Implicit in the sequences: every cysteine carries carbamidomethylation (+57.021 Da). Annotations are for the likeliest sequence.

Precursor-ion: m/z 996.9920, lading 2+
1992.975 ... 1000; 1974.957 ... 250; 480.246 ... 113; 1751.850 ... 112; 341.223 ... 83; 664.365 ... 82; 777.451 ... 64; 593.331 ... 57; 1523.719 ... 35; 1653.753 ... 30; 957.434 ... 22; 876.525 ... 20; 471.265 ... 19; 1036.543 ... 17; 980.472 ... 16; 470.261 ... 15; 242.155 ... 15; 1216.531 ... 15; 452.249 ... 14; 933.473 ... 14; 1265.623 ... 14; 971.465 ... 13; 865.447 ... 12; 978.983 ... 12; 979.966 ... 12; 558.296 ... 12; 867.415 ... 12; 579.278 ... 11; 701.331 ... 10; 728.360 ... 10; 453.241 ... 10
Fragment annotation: 341.223 is b3; 452.249 is b4-18; 453.241 is b4-17; 470.261 is b4; 480.246 is y4; 593.331 is y5; 664.365 is y6; 728.360 is b7; 777.451 is y7; 867.415 is y16-18^2; 876.525 is y8; 957.434 is b9; 1036.543 is y9; 1216.531 is b11; 1265.623 is y11; 1523.719 is y14; 1751.850 is y16; 1992.975 is precursor
Proposed sequence: QLVESGNNDCVLALGFEK
Confidence: almost certain
Formula: C85H137N23O30S | Error: +3.6 ppm | Share of listed intensity explained: 80% | Bonds covered: 10 of 17 | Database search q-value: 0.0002 | Precursor neutral mass: 1991.969 Da | Order not shown by the fragments: Q1-L2, S5-N7, N8-D9, G15-K18

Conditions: The protease used was trypsin. The mass spectrometer was timsTOF Pro.